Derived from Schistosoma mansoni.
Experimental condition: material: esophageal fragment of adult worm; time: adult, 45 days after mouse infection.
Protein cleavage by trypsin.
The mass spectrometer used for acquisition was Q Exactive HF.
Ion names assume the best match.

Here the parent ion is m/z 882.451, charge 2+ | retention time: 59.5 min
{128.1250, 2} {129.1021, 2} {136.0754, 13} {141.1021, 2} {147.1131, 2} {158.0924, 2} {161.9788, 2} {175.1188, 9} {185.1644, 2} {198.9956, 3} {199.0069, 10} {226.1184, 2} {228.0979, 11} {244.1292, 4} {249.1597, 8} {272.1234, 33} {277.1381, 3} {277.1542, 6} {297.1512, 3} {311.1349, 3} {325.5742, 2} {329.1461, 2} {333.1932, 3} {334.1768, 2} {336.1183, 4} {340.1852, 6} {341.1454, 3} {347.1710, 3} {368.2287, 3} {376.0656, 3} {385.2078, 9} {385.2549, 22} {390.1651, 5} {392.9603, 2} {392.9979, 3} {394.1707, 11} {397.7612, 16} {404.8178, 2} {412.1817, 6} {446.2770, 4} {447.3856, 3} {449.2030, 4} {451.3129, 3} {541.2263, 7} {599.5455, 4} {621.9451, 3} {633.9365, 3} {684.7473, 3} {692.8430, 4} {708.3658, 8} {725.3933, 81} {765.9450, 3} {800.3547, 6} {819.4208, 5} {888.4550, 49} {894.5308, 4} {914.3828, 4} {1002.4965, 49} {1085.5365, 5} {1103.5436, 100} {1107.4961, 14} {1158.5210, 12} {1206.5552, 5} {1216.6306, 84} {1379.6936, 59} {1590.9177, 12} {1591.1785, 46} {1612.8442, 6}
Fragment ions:
175.1188	y1 +R
385.2549	y3 +PI
725.3933	y6 +PNE
888.4550	y7 +Y
1002.4965	y8 +N
1103.5436	y9 +T
1216.6306	y10 +L
1379.6936	y11 +Y
272.1234	b3 +GDV
385.2078	b4 +L
158.0924	y1-NH3
368.2287	y3-NH3
708.3658	y6-NH3
1085.5365	y9-H2O
244.1292	a3
249.1597	LY-CO internal
277.1542	LY internal
340.1852	EPI internal
341.1454	PNE internal
136.0754	Imm-Y
Sequence: GDVLYLTNYPNEPIR
Certainty: 99%
Formula: C80H122N20O25
Calculated monoisotopic mass: 1762.8890 Da
Bond coverage: 9 of 14
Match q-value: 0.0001
Taxon: Schistosoma mansoni
Precursor neutral mass: 1762.887 Da
Residues whose order the peaks leave open: G1-V3, P10-E12, P13-I14